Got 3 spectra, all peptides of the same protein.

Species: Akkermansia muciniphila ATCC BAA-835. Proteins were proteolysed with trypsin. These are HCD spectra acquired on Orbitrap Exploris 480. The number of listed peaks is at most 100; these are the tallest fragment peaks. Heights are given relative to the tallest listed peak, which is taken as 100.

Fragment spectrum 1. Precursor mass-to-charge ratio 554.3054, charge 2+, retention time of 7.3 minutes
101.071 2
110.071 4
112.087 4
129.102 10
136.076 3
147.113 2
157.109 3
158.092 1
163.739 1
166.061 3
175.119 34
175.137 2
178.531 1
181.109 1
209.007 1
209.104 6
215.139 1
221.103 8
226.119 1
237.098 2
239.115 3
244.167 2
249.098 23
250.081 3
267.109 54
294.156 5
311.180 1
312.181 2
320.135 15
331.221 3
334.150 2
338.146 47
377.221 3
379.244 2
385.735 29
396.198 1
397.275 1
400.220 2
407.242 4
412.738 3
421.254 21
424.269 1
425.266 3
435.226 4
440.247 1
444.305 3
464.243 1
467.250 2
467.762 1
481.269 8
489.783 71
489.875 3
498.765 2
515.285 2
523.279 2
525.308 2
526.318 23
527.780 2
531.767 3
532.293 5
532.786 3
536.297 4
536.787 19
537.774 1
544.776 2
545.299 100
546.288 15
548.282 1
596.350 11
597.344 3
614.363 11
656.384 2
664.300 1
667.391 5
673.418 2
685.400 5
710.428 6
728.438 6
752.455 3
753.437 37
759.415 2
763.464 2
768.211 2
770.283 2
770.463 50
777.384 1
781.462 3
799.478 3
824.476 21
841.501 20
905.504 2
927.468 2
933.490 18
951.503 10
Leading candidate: EHAPQTIRR (very strong)
Fragment ions: y1 at 175.119, y2 at 331.221, y3 at 444.305, y6 at 770.463, y6²⁺ at 385.735, y7 at 841.501, y7²⁺ at 421.254, y8²⁺ at 489.783, b2 at 267.109, b3 at 338.146, b6 at 664.300, b7 at 777.384, b8 at 933.490, b8²⁺ at 467.250, y1-H2O at 157.109, y1-NH3 at 158.092, y5-NH3 at 656.384, y6-H2O at 752.455, y6-NH3 at 753.437, y6-NH3²⁺ at 377.221, y7-NH3 at 824.476, y7-NH3²⁺ at 412.738, y8-NH3²⁺ at 481.269, b2-H2O at 249.098, b3-H2O at 320.135, a2 at 239.115, prec-H2O²⁺ at 545.299, int(HA-CO) at 181.109, int(HA) at 209.104, int(TI) at 215.139, int(PQ) at 226.119, int(PQTIR) at 596.350, immonium Q at 101.071, immonium H at 110.071, immonium R-NH3 at 112.087

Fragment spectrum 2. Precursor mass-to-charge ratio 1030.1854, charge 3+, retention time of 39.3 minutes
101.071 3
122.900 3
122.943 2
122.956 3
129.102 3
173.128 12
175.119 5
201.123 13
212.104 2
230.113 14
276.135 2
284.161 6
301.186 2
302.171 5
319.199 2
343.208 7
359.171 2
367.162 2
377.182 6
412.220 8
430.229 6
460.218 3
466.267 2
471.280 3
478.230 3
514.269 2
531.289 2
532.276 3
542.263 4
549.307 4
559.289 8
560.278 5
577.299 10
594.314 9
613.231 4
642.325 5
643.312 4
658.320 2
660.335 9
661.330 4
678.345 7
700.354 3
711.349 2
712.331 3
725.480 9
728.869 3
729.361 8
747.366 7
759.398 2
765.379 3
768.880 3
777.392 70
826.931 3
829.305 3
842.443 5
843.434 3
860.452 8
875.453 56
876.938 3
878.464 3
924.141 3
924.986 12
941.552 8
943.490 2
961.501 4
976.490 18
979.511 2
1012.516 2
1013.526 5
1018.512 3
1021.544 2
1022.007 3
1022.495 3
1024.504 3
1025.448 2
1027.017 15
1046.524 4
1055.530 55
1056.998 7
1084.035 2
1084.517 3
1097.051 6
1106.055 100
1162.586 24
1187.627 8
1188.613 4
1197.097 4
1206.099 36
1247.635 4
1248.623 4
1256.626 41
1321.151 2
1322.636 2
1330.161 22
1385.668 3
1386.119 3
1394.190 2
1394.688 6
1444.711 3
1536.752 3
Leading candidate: SLTQFTSITGTCVPVPGPDMDTDRIIPAR (very strong)
Fragment ions: y1 at 175.119, y3 at 343.208, y6 at 725.480, y8 at 941.552, y8²⁺ at 471.280, y10 at 1187.627, y10²⁺ at 594.314, y12²⁺ at 700.354, y13²⁺ at 728.869, y14²⁺ at 777.392, y15²⁺ at 826.931, y16²⁺ at 875.453, y17²⁺ at 924.986, y18²⁺ at 976.490, y19²⁺ at 1027.017, y20²⁺ at 1055.530, y21²⁺ at 1106.055, y22²⁺ at 1162.586, y23²⁺ at 1206.099, y24²⁺ at 1256.626, y25²⁺ at 1330.161, y26²⁺ at 1394.190, y27²⁺ at 1444.711, b2 at 201.123, b3 at 302.171, b4 at 430.229, b5 at 577.299, b6 at 678.345, b7 at 765.379, b8 at 878.464, b9 at 979.511, y11-NH3²⁺ at 643.312, y14-NH3 at 1536.752, y14-NH3²⁺ at 768.880, y20-H2O²⁺ at 1046.524, y21-H2O²⁺ at 1097.051, y23-H2O²⁺ at 1197.097, y24-H2O²⁺ at 1247.635, y25-H2O²⁺ at 1321.151, y26-NH3²⁺ at 1385.668, b3-H2O at 284.161, b4-H2O at 412.220, b5-H2O at 559.289, b5-NH3 at 560.278, b6-H2O at 660.335, b7-H2O at 747.366, b8-H2O at 860.452, b9-H2O at 961.501, b10-H2O at 1018.512, b13-NH3 at 1322.636, a2 at 173.128, a5 at 549.307, prec-NH3³⁺ at 1024.504, int(TQ-H2O) at 212.104, int(TQ) at 230.113, int(QF) at 276.135, int(TQF-H2O) at 359.171, int(PGPD) at 367.162, int(TQF) at 377.182, int(TQFT) at 478.230, int(PGPDMD) at 613.231, immonium Q at 101.071, y26²⁺+i at 1394.688

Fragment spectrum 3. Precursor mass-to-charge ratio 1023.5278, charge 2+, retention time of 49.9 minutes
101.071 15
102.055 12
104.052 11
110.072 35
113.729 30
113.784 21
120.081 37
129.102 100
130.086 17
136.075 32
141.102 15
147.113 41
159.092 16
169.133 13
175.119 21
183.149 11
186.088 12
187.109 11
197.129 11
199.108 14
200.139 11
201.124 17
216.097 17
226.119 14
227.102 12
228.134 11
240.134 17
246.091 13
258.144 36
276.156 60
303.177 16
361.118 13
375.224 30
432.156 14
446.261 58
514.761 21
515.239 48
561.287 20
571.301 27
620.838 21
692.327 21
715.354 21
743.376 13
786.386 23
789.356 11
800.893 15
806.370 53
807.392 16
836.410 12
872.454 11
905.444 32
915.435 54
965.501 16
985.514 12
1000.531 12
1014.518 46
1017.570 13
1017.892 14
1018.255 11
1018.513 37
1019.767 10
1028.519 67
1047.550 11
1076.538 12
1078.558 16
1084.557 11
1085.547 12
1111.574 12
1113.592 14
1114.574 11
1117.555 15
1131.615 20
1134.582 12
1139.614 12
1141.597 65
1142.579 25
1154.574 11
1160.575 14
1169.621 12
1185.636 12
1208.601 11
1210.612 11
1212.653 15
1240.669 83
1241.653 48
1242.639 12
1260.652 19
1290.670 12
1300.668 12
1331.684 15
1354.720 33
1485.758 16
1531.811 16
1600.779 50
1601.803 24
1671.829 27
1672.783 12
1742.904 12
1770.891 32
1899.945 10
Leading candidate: GRWDSIAELLVNMDAVEK (strong)
Fragment ions: y1 at 147.113, y2 at 276.156, y3 at 375.224, y4 at 446.261, y5 at 561.287, y6 at 692.327, y7 at 806.370, y8 at 905.444, y9 at 1018.513, y10 at 1131.615, y11 at 1260.652, y12 at 1331.684, y14 at 1531.811, b4 at 515.239, b6 at 715.354, b7 at 786.386, b8 at 915.435, b9 at 1028.519, b9²⁺ at 514.761, b10 at 1141.597, b10²⁺ at 571.301, b11 at 1240.669, b11²⁺ at 620.838, b12 at 1354.720, b13 at 1485.758, b13²⁺ at 743.376, b14 at 1600.779, b14²⁺ at 800.893, b15 at 1671.829, b15²⁺ at 836.410, b16 at 1770.891, b17 at 1899.945, y1-H2O at 129.102, y1-NH3 at 130.086, y2-H2O at 258.144, y7-NH3 at 789.356, y9-H2O at 1000.531, y10-H2O at 1113.592, y10-NH3 at 1114.574, y11-H2O at 1242.639, prec-H2O²⁺ at 1014.518, int(SI) at 201.124, int(NM) at 246.091, int(NMD) at 361.118, int(NMDA) at 432.156, immonium E at 102.055, immonium M at 104.052, immonium W at 159.092

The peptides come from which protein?
3-isopropylmalate dehydratase (Amuc_0667, B2UPW9).

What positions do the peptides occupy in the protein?
SLTQFTSITGTCVPVPGPDMDTDRIIPAR (2-30), EHAPQTIRR (85-93), GRWDSIAELLVNMDAVEK (173-190).

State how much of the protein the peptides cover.
28% coverage, from 56 of 202 residues.